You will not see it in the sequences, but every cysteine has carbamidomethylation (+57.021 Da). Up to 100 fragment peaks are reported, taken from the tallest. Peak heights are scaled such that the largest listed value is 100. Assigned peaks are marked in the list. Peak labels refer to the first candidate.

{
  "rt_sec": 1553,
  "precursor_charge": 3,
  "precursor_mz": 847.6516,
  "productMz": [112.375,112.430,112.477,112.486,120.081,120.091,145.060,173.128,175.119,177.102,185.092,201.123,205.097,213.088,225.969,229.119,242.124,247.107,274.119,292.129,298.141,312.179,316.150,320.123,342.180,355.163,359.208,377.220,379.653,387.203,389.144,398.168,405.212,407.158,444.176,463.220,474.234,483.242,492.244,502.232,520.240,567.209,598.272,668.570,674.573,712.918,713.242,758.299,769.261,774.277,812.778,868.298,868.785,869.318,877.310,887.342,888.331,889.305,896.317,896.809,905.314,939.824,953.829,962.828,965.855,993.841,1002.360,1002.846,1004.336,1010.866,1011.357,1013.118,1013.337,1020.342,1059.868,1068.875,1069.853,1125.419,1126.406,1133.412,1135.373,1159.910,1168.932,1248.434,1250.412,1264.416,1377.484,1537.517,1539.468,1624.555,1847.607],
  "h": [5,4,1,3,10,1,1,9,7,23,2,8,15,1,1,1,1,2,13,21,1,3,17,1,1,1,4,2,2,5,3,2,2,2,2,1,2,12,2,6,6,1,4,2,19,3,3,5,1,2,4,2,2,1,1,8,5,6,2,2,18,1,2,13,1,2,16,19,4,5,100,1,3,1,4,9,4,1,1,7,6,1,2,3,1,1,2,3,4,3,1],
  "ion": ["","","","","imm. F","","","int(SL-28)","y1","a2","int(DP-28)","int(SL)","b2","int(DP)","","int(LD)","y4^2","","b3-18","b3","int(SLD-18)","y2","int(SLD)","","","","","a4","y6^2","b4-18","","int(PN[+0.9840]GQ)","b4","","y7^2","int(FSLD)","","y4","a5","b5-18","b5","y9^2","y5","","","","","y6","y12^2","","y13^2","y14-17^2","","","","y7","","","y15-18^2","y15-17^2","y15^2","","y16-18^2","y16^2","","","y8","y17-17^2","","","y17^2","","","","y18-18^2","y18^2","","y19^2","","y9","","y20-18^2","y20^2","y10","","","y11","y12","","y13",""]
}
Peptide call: GFSLDPN[+0.9840]GQSCEDMDECDGNHR (confidence 0.99)
Modified residues: deamidation on N7; Chemical formula: C98H145N31O43S3; Calculated mass: 2539.9275 Da; Cleavages seen: 18 of 21; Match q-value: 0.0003

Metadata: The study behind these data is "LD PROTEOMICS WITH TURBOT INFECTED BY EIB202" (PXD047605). Material from Scophthalmus maximus was analysed. The sample: material: liver lipid droplets; time: 48 hours post-injection; treatment: PBS injection (control). The digestion used trypsin. Spectra from Q Exactive HF, fragmentation method HCD.